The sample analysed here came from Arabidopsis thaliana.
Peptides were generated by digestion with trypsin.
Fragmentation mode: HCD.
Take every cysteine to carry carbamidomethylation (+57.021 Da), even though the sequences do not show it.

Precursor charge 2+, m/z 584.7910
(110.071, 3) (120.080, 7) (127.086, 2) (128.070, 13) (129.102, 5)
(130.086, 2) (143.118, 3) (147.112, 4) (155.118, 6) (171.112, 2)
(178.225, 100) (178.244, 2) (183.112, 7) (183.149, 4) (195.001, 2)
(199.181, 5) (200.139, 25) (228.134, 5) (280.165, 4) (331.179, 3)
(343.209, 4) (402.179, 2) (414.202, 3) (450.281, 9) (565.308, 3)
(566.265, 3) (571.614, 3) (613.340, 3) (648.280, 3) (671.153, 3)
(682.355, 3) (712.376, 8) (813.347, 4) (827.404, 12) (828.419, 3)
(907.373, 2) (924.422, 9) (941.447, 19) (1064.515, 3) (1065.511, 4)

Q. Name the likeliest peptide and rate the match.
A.
1. NLNDFDRFK: firm, 99%

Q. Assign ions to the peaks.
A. 120.080 imm(F); 129.102 y(1)-H2O; 130.086 y(1)-NH3; 147.112 y(1); 200.139 a(2); 228.134 b(2); 414.202 y(6) 2+; 450.281 y(3); 565.308 y(4); 712.376 y(5); 827.404 y(6); 924.422 y(7)-NH3; 941.447 y(7)